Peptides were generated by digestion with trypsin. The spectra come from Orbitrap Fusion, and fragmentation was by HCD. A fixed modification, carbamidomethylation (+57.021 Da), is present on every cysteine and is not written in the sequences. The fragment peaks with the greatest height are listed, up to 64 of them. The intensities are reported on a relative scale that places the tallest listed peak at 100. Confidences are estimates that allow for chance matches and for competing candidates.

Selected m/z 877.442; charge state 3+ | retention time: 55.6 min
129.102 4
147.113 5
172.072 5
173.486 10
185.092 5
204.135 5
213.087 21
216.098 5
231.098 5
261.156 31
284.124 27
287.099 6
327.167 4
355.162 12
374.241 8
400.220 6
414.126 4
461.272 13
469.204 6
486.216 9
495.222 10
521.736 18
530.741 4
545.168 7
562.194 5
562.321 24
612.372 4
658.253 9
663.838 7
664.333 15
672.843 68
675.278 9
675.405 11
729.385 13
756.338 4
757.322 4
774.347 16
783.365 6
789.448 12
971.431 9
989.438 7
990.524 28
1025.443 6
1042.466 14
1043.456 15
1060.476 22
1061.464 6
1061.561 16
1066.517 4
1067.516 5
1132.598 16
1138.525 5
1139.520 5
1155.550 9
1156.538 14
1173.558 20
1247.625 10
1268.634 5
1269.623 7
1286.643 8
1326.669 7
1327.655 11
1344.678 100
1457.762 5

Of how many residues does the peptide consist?
Peptide length = 27 residues.

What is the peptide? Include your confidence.
1. NGDSGMLVNTALLPDAANSNITSIGGK [almost certain]

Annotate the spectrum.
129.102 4 y1-18
147.113 5 y1
172.072 5 b2
173.486 10 none
185.092 5 int. PD-28
204.135 5 y2
213.087 21 int. PD
216.098 5 int. NT
231.098 5 none
261.156 31 y3
284.124 27 int. PDA
287.099 6 b3
327.167 4 none
355.162 12 int. PDAA
374.241 8 y4
400.220 6 int. NTAL
414.126 4 b5-17
461.272 13 y5
469.204 6 int. PDAAN
486.216 9 none
495.222 10 none
521.736 18 none
530.741 4 none
545.168 7 b6-17
562.194 5 b6
562.321 24 y6
612.372 4 none
658.253 9 b7-17
663.838 7 y14-18^2
664.333 15 y14-17^2
672.843 68 y14^2
675.278 9 b7
675.405 11 y7
729.385 13 y15^2
756.338 4 b8-18
757.322 4 b8-17
774.347 16 b8
783.365 6 none
789.448 12 y8
971.431 9 b10-18
989.438 7 b10
990.524 28 y10
1025.443 6 none
1042.466 14 b11-18
1043.456 15 b11-17
1060.476 22 b11
1061.464 6 none
1061.561 16 y11
1066.517 4 none
1067.516 5 none
1132.598 16 y12
1138.525 5 none
1139.520 5 none
1155.550 9 b12-18
1156.538 14 b12-17
1173.558 20 b12
1247.625 10 y13
1268.634 5 b13-18
1269.623 7 b13-17
1286.643 8 b13
1326.669 7 y14-18
1327.655 11 y14-17
1344.678 100 y14
1457.762 5 y15

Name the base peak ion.
That peak, m/z 1344.678, is y14: the last 14 residues (PDAANSNITSIGGK), charge 1+.